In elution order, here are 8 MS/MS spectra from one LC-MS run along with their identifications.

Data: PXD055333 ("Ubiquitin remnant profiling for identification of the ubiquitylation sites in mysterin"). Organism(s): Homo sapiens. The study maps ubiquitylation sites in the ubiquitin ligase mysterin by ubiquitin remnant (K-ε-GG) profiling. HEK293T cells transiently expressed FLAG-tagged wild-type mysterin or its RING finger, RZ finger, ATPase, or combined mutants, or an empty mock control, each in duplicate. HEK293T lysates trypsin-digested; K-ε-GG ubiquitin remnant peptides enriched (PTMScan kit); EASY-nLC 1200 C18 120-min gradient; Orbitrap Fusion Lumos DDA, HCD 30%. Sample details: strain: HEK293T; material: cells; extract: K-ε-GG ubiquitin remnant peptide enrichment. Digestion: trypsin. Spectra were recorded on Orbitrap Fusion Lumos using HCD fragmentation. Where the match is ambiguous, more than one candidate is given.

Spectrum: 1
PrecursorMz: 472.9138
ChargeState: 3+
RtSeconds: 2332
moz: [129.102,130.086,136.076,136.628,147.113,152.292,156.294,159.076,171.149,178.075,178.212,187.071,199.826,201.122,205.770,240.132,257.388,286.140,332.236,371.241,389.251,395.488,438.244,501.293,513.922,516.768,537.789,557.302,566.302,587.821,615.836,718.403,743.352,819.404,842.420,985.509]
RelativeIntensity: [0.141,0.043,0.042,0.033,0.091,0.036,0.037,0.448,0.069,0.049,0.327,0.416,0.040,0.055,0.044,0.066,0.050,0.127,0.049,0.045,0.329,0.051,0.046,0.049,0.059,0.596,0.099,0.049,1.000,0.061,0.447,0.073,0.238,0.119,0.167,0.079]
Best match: DAVVGRPSMDK[+114.0429]K
Assignment confidence: very strong, 99%
Other contenders: -
Identified fragments: 129.10 = y1-H2O, 130.09 = y1-NH3, 147.11 = y1, 159.08 = a2, 187.07 = b2, 286.14 = b3, 371.24 = y2-H2O, 389.25 = y2, 516.77 = y8++, 566.30 = y9++, 615.84 = y10++, 819.40 = y6

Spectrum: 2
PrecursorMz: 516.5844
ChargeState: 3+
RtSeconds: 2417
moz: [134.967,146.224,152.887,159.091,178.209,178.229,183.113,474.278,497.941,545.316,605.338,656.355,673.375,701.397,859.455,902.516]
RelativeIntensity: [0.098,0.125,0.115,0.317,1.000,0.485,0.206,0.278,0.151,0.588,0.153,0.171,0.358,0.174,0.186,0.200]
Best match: QVADQM[+15.9949]WQAGK[+114.0429]R
Assignment confidence: strong, 90%
Other contenders: -
Identified fragments: 159.09 = imm W, 474.28 = y3, 545.32 = y4, 656.36 = y5-NH3, 673.38 = y5, 859.46 = y6

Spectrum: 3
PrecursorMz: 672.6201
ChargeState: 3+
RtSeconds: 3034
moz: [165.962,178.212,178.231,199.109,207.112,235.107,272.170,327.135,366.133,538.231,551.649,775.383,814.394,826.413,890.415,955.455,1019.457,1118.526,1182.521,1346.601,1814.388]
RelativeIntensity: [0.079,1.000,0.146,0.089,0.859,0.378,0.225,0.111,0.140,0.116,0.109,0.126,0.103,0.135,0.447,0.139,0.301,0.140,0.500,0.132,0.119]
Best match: AYADSYYYEDGGM[+15.9949]K[+114.0429]PR
Assignment confidence: strong, 90%
Other contenders: -
Identified fragments: 207.11 = a2, 235.11 = b2, 272.17 = y2, 327.14 = internal-YY, 775.38 = y6, 826.41 = y7-CH4SO, 890.42 = y7, 955.46 = y8-CH4SO, 1019.46 = y8, 1118.53 = y9-CH4SO, 1182.52 = y9

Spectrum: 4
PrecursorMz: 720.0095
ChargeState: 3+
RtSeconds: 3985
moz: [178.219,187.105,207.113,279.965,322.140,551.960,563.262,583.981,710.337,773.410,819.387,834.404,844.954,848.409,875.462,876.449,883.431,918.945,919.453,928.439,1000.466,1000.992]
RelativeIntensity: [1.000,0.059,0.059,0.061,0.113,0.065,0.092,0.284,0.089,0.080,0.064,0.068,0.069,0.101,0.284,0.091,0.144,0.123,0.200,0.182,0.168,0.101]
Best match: SAYAASK[+114.0429]HATQAFFDC[+57.0215]LR
Assignment confidence: strong, 90%
Other contenders: -
Identified fragments: 322.14 = b3, 563.26 = y4, 710.34 = y5, 883.43 = y14++, 918.95 = y15++, 919.45 = y15++ isotope, 928.44 = y7, 1000.47 = y16++

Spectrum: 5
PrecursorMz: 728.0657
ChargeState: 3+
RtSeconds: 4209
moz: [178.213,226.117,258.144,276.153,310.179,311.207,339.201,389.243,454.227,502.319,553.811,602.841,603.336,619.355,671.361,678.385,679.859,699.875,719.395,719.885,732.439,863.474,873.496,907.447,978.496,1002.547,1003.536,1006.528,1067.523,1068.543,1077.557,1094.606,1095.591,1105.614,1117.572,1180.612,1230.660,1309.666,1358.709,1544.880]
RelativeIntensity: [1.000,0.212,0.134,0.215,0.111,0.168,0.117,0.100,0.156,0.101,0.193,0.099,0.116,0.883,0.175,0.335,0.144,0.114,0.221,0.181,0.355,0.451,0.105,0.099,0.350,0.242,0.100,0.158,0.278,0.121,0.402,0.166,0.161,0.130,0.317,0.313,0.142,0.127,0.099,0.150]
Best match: GLGATTHPTAAVK[+114.0429]MLPTFVR
Assignment confidence: strong, 90%
Other contenders: -
Identified fragments: 310.18 = y5++, 454.23 = b10++, 602.84 = y9++, 619.36 = y5, 671.36 = y18+++, 732.44 = y6, 863.47 = y7, 907.45 = b10, 978.50 = b11, 1006.53 = y18++, 1077.56 = b12, 1105.61 = y8, 1544.88 = y13

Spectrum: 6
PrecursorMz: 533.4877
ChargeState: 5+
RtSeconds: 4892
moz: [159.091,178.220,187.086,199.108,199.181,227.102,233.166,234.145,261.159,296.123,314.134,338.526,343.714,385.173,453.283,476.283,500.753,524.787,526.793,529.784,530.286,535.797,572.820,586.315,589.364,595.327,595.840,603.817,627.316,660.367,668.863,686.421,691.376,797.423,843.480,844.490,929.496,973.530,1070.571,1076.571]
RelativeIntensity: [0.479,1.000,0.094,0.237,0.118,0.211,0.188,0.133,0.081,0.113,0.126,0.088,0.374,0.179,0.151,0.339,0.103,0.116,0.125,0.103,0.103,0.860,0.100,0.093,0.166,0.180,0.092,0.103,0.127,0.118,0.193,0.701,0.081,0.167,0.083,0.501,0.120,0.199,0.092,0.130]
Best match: ESKKEDLVFIFWAPESAPLK[+114.0429]SK
Assignment confidence: very strong, 98%
Other contenders: -
Identified fragments: 159.09 = imm W, 199.11 = internal-PE-CO, 227.10 = internal-PE, 233.17 = internal-FI-CO, 234.15 = y2, 261.16 = internal-FI, 296.12 = internal-PES-H2O, 314.13 = internal-PES, 343.71 = y5++, 385.17 = internal-APES, 453.28 = internal-PLK[+114.0429], 476.28 = y3, 526.79 = y9-H2O++, 529.78 = b9-H2O++, 530.29 = b9-H2O++ isotope, 535.80 = y9++, 589.36 = y4, 595.33 = b10++, 668.86 = b11++, 686.42 = y5, 797.42 = b13++, 844.49 = y7, 929.50 = b8, 973.53 = y8, 1076.57 = b9

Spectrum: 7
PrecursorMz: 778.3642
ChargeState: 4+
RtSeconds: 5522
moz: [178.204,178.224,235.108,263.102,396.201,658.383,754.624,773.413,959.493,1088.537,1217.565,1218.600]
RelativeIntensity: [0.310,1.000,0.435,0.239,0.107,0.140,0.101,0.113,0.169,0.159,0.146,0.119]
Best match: DFVEEDNQRFEK[+114.0429]ELEEWDAQLAQK
Assignment confidence: strong, 90%
Other contenders: -
Identified fragments: 235.11 = a2, 263.10 = b2, 658.38 = y6, 773.41 = y7, 959.49 = y8, 1088.54 = y9, 1217.57 = y10

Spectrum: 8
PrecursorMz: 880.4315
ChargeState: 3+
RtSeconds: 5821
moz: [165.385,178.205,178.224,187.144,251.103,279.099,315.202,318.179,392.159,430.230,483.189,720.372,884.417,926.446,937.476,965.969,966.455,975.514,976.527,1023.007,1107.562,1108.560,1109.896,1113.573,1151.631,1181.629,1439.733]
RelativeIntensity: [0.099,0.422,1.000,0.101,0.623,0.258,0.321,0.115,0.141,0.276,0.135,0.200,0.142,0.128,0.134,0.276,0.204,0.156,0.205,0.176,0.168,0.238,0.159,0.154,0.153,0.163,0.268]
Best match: DYFGLLFQESPEQK[+114.0429]NWLDPAK
Assignment confidence: strong, 90%
Other contenders: -
Identified fragments: 251.10 = a2, 279.10 = b2, 315.20 = y3, 430.23 = y4, 483.19 = b4, 720.37 = y11++, 965.97 = y15++, 1107.56 = y18++, 1439.73 = y11